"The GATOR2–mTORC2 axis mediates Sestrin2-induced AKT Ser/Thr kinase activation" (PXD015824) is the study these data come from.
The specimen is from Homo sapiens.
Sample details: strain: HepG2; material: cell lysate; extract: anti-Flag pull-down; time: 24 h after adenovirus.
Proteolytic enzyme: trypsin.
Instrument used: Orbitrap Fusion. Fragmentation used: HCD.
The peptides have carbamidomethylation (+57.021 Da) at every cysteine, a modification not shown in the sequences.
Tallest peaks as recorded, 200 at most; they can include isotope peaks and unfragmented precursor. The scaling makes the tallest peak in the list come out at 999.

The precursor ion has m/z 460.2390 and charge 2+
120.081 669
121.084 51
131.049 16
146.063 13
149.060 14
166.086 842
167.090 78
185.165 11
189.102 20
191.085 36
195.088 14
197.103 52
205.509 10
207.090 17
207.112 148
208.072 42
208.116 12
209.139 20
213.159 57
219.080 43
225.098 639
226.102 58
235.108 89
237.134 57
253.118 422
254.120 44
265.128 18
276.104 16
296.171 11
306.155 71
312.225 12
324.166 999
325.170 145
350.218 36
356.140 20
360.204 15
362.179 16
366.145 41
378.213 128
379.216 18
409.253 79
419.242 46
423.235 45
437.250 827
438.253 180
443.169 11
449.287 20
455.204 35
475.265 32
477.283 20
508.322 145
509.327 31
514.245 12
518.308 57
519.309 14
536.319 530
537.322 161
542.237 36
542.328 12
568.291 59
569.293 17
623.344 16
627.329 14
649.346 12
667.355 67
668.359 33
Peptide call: SHVLVMSF
Confidence: 99%
Formula: C42H66N10O11S
Calculated mass: 918.4633 Da
Mass error: +0.1 ppm
Intensity explained: 89%
Backbone bonds with an ion: 6 of 7
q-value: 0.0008
Protein match: Serine/threonine-protein kinase RIO1 (RIOK1, Q9BRS2)
Location: 272-279
Observed mass: 918.463 Da
Peak assignments:
166.086 → y1
253.118 → y2
225.098 → b2
324.166 → b3
437.250 → b4
536.319 → b5
667.355 → b6
235.108 → y2-H2O
366.145 → y3-H2O
207.090 → b2-H2O
306.155 → b3-H2O
419.242 → b4-H2O
518.308 → b5-H2O
649.346 → b6-H2O
197.103 → a2
296.171 → a3
409.253 → a4
508.322 → a5
185.165 → int. VL-CO
191.085 → int. MS-CO
209.139 → int. HV-CO
213.159 → int. VL
219.080 → int. MS
237.134 → int. HV
312.225 → int. VLV
350.218 → int. HVL
449.287 → int. HVLV
120.081 → imm F
121.084 → imm F M+1
167.090 → y1 M+1
226.102 → b2 M+1
254.120 → y2 M+1
325.170 → b3 M+1
438.253 → b4 M+1
509.327 → a5 M+1
519.309 → b5-H2O M+1
537.322 → b5 M+1
668.359 → b6 M+1